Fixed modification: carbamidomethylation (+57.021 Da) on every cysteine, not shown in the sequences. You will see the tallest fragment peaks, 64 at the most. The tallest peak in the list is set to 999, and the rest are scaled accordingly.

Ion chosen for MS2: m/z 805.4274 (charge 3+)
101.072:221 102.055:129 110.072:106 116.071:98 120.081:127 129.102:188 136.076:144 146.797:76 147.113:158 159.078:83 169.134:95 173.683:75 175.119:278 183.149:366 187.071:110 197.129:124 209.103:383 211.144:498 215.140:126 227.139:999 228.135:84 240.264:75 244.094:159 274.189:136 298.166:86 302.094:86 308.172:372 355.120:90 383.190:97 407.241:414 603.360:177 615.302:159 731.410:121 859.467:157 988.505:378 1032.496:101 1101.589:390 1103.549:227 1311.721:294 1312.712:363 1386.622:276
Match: AHVVPVGEDQAPLIEQTNEIVR (99%)
Molecular formula: C105H172N30O35
Explained intensity: 62%
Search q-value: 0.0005
Source protein: Tryptophan--tRNA ligase (trpS, Q0KEA6)
Residues: 151-172
Organism: Cupriavidus necator
Measured neutral mass: 2413.260 Da
Order not shown by the fragments: A1-H2, P5-V6, G7-Q10, P12-L13, T17-I20
Ion assignments:
101.072: immonium Q
102.055: immonium E
110.072: immonium H
169.134: internal VP-CO
175.119: y1
183.149: internal PL-CO
187.071: internal GE
197.129: internal VP
209.103: b2
211.144: internal PL
244.094: internal DQ
274.189: y2
308.172: b3
383.190: internal PVGE
407.241: b4
603.360: b6
731.410: y6
859.467: y7
988.505: y8
1032.496: b10
1101.589: y9
1103.549: b11
1311.721: y11

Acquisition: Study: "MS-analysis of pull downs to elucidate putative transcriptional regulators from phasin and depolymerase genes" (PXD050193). Organism(s): Cupriavidus necator H16. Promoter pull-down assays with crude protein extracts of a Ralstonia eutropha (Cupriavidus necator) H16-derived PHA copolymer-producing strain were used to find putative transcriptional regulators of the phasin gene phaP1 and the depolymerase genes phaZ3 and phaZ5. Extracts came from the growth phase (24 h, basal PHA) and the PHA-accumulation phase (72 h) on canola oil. Experimental condition: strain: Re2058/pCB113 (derived from H16); material: promoter pull-down eluate from crude protein extract; medium: mineral salts medium with canola oil and urea; treatment: promoter DNA pull-down. Digestion: trypsin. Analysis was carried out on Q Exactive HF. Multiply charged fragments may be listed at their singly charged m/z, since the data were charge-deconvoluted.